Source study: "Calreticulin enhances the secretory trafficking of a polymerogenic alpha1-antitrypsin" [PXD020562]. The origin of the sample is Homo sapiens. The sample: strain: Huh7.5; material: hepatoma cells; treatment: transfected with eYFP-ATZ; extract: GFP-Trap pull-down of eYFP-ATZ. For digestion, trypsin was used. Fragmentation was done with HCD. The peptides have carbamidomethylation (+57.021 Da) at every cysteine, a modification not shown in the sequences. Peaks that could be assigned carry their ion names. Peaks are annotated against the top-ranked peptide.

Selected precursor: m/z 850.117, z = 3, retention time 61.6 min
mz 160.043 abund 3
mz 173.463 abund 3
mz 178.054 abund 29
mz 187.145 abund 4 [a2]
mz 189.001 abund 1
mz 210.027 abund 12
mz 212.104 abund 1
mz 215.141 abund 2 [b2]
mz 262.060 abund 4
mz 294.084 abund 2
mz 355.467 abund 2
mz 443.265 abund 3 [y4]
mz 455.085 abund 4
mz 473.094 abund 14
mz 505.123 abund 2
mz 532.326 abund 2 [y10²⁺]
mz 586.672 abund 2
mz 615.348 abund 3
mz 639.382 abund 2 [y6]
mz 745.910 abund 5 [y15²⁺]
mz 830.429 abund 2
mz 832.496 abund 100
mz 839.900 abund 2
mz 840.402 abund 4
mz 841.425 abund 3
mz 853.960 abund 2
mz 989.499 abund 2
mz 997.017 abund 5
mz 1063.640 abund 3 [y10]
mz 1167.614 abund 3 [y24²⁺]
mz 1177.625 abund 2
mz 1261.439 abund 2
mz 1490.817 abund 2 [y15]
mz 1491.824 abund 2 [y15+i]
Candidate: TIATGLGTQSQPSDGAPQAKPVPAQK
Confidence in the match: possible